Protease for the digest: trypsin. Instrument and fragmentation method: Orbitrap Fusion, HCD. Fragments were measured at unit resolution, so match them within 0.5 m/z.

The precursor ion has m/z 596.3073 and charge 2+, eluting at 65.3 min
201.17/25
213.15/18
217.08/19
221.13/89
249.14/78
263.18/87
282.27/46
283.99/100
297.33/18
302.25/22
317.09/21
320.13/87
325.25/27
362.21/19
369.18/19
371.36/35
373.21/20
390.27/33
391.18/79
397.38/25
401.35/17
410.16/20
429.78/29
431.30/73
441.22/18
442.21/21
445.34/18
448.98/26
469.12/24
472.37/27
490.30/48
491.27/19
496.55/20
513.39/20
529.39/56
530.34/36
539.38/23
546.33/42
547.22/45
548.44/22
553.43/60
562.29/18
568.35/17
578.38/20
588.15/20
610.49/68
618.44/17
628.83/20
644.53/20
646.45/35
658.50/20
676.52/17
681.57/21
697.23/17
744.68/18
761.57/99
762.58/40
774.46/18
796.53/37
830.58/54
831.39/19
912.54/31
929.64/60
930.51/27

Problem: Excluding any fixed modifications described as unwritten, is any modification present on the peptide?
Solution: No, none.

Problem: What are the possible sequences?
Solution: TFAAVGVDPAIM (confidence 99%)

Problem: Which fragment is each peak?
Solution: 221.13 -> a2+; 249.14 -> b2+; 263.18 -> y2+; 302.25 -> b3-H2O+; 320.13 -> b3+; 373.21 -> b4-H2O+; 391.18 -> b4+; 431.30 -> y4+; 472.37 -> b5-H2O+; 490.30 -> b5+; 491.27 -> b5+ isotope; 546.33 -> y5+; 547.22 -> b6+; 618.44 -> a7+; 646.45 -> b7+; 929.64 -> b10+; 930.51 -> b10+ isotope

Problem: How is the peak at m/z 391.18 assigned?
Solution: Identity of m/z 391.18: b4+ - the first 4 residues (TFAA), charge 1+.

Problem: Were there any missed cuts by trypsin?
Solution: Count: 0.

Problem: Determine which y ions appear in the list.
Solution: y2, y4 and y5.

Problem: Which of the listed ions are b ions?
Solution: b2, b3, b4, b5, b6, b7 and b10.